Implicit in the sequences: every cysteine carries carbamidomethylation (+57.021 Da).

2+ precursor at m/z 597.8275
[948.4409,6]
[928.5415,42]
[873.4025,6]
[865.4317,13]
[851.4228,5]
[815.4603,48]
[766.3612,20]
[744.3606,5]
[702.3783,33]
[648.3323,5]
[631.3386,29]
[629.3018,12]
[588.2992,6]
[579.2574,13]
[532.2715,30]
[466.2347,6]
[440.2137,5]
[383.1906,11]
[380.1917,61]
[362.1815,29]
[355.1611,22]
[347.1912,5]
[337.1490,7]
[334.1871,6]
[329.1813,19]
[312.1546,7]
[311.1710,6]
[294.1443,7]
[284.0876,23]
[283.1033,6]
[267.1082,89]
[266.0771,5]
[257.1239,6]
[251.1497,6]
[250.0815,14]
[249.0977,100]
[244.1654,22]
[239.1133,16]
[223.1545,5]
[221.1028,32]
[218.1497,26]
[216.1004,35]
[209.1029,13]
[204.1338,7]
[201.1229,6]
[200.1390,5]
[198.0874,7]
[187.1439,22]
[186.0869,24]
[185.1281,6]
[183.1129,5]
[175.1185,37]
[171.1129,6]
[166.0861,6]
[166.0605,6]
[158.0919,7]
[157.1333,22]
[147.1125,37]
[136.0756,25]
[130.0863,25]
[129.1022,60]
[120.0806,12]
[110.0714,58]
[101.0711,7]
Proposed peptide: EHILAVGQEAK, 0.99
Formula: C52H87N15O17 | Theoretical neutral mass: 1193.6404 Da | Explained intensity: 64% | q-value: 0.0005 | Precursor neutral mass: 1193.640 Da | Order not fixed by the main ion series: E1-H2, G7-Q8
Peak annotations:
249.0977 → b2-H2O
267.1082 → b2
380.1917 → b3
129.1022 → y1-H2O
110.0714 → immonium H
815.4603 → y8
928.5415 → y9
147.1125 → y1
702.3783 → y7
532.2715 → y5
631.3386 → y6
362.1815 → b3-H2O
218.1497 → y2
130.0863 → y1-NH3
186.0869 → int(GQ)
157.1333 → int(LA-CO)
329.1813 → y3-H2O
239.1133 → a2
101.0711 → immonium Q
158.0919 → int(GQ-CO)
251.1497 → int(HI)
201.1229 → y2-NH3
185.1281 → int(LA)
171.1129 → int(AV)
223.1545 → int(HI-CO)
200.1390 → y2-H2O
347.1912 → y3

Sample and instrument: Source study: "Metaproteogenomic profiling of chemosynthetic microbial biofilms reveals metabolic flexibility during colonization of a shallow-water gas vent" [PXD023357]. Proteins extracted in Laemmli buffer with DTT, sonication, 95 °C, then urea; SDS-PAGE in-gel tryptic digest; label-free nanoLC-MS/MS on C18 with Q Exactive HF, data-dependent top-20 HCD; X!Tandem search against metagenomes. Recorded for this sample: organism: microbial mat metagenome (Epsilon- and Gammaproteobacteria); material: filamentous microbial biofilm; setting: shallow-water marine gas vent, about 3 m depth; extract: total protein, Laemmli buffer and urea, in-gel trypsin digest; method: label-free nanoLC-MS/MS, C18, Q Exactive HF, data-dependent acquisition. Enzymatic digestion was performed using trypsin.